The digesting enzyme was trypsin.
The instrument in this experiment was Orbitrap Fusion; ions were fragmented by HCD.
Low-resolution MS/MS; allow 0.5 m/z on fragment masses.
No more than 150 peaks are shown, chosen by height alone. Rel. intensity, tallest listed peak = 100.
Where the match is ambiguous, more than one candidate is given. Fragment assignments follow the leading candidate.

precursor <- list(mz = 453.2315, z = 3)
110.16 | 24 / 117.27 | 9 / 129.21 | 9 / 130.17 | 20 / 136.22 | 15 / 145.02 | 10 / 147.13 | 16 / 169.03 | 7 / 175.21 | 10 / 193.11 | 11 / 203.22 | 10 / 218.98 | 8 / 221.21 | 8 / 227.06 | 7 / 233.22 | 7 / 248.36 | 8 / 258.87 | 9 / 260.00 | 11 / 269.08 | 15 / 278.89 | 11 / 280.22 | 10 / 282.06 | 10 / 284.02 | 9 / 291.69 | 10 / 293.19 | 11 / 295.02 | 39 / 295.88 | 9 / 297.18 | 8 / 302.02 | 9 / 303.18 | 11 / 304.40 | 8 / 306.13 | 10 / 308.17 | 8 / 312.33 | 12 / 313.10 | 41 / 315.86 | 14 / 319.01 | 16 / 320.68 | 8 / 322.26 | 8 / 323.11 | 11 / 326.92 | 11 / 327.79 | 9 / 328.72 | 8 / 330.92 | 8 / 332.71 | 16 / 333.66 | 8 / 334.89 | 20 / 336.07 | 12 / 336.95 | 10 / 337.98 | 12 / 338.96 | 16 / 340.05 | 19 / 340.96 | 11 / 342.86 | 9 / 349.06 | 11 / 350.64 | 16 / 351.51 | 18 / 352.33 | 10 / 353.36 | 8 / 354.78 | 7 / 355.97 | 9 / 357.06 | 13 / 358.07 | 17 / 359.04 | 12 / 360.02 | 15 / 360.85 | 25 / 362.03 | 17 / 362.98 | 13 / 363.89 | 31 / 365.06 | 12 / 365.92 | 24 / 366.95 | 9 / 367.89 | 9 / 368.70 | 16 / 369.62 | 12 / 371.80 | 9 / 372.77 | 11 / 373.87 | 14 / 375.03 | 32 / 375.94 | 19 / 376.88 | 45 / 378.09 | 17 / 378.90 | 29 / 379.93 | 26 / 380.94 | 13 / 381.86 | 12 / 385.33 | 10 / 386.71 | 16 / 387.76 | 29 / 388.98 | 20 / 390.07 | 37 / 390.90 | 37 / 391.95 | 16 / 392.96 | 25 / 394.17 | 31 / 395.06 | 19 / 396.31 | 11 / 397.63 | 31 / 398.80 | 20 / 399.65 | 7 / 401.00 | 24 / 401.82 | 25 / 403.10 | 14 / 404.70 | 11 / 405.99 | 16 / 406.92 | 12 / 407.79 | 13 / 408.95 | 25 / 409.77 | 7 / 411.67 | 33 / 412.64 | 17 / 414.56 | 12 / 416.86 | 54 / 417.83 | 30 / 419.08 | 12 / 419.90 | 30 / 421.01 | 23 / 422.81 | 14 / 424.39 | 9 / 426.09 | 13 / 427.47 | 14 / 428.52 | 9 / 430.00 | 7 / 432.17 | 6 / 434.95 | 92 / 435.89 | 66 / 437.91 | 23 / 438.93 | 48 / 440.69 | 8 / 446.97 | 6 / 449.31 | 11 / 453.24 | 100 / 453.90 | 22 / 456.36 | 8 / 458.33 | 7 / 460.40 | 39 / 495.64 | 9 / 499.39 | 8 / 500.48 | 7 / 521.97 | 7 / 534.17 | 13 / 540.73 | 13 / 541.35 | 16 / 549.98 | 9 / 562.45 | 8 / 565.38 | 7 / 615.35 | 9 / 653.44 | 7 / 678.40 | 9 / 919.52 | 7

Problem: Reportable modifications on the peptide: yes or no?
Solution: No, none.

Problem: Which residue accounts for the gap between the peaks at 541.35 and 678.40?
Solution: The gap amounts to 137.05; the matching residue is histidine (H) at residue mass 137.06.

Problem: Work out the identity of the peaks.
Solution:
147.13  y1 +K
541.35  y5
678.40  y6 +H
227.06  y6³⁺
411.67  y8²⁺ +SG
919.52  y9 +P
460.40  y9²⁺
363.89  y11³⁺ +AV
269.08  b2 +HM
437.91  b9²⁺
549.98  b11²⁺ +SH
340.05  b3 or y6²⁺

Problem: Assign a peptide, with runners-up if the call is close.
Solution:
- HMAVPSGHGSHLK (prob. 99%)

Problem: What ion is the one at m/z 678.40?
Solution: You are looking at y6 at m/z 678.40, which corresponds to the last 6 residues (HGSHLK), charge 1+.

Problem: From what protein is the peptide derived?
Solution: Uncharacterized protein (KEC54_00595, A0AAX3WHD4), residues 321 to 333.